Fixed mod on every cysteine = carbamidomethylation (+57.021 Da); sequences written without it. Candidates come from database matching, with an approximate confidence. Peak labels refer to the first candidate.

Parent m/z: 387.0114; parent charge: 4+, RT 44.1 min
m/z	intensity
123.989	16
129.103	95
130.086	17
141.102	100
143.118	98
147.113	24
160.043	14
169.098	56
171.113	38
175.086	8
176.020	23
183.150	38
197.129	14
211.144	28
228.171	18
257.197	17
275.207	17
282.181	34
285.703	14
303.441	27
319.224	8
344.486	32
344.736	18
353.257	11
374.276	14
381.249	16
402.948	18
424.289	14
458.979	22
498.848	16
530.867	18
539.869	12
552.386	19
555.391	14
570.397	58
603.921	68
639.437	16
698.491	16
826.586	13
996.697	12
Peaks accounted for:
* 147.11 = y1 +K
* 275.21 = y2 +K
* 374.28 = y3 +V
* 570.40 = y5 +PV
* 285.70 = y5 2+
* 698.49 = y6 +K
* 826.59 = y7 +K
* 996.70 = y9 +AV
* 498.85 = y9 2+
* 555.39 = y10 2+ +L
* 603.92 = y11 2+ +P
* 402.95 = y11 3+
* 639.44 = y12 2+ +A
* 458.98 = y13 3+ +P
* 344.49 = y13 4+
* 171.11 = b2 +VA
* 129.10 = y1-H2O
* 130.09 = y1-NH3
* 257.20 = y2-H2O
* 143.12 = a2
* 141.10 = internal-AP-CO
* 169.10 = internal-AP
* 183.15 = internal-PL-CO
* 197.13 = internal-PV
* 211.14 = internal-PL
* 228.17 = internal-VK
* 282.18 = internal-APL
* 381.25 = internal-PLAV
* 424.29 = internal-KPVV
* 344.74 = y13 4+ 13C
Sequence: VAPAPLAVKKPVVKK
ID confidence: 99%
Formula: C74H133N19O16; Calculated mass: 1544.0178 Da; Bond coverage: 11 of 14; Species: Drosophila virilis; Precursor neutral mass: 1544.016 Da

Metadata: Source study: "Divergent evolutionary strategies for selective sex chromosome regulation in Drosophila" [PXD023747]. The sample was taken from Drosophila virilis. Sample details: treatment: FLAG-only control pull-down; extract: anti-FLAG affinity purification, on-bead tryptic digest. Peptides were produced with trypsin as the protease. Note that the data were acquired on Q Exactive HF with HCD fragmentation.